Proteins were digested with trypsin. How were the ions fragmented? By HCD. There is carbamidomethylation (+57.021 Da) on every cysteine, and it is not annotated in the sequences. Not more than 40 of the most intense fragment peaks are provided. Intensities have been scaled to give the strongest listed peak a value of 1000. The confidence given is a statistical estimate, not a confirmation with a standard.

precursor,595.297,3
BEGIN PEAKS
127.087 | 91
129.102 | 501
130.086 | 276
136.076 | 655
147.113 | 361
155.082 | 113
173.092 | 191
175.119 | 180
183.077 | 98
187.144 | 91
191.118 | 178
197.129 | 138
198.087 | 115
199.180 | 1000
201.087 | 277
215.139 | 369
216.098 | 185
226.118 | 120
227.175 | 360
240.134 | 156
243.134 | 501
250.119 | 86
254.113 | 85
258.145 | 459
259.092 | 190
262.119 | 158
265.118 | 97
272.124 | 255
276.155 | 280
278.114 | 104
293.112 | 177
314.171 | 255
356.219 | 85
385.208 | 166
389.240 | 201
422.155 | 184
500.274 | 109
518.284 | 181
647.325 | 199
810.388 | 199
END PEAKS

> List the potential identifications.
ILEAAFNTNYEEIEK (prob. 0.99)

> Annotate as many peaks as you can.
y1-H2O+ (129.10), y1-NH3+ (130.09), imm Y (136.08), y1+ (147.11), internal EA-CO (173.09), internal EA-H2O (183.08), internal NT-H2O (198.09), a2+ (199.18), internal EA (201.09), internal LE-CO (215.14), internal NT (216.10), b2+ (227.18), internal LE (243.13), internal NY-CO (250.12), internal EAA-H2O (254.11), y2-H2O+ (258.15), internal EE (259.09), internal FN (262.12), internal YE-CO (265.12), internal EAA (272.12), y2+ (276.16), internal NY (278.11), internal YE (293.11), internal LEA (314.17), b3+ (356.22), internal LEAA (385.21), y3+ (389.24), internal YEE (422.16), y4-H2O+ (500.27), y4+ (518.28), y5+ (647.33), y6+ (810.39)